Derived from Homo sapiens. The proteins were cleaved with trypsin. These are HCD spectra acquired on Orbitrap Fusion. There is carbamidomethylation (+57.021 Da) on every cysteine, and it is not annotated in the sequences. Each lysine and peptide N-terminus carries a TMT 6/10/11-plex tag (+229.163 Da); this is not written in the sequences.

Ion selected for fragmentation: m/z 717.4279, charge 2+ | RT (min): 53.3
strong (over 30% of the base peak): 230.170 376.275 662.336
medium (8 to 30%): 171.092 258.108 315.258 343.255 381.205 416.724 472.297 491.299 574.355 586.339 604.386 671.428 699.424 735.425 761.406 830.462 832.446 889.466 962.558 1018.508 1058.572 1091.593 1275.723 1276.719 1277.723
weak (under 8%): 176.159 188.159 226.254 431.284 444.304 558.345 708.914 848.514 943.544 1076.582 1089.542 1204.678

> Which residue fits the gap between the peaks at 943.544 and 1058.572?
Difference 115.028, in line with aspartate (D) (residue mass 115.027).

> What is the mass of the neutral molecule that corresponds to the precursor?
1432.841 Da, obtained as 2 × (m/z − 1.00728).

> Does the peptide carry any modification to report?
No, none.

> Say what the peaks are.
376.275  y1
491.299  y2
604.386  y3
735.425  y4
848.514  y5
962.558  y6
1091.593  y7
343.255  b1
472.297  b2
586.339  b3
699.424  b4
830.462  b5
943.544  b6
1058.572  b7
315.258  a1
444.304  a2
558.345  a3
671.428  a4
708.914  parent-17^2
230.170  tag ion

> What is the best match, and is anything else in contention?
* LENLMLDK - secure

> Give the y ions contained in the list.
y1, y2, y3, y4, y5, y6 and y7.

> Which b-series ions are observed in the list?
b1, b2, b3, b4, b5, b6 and b7.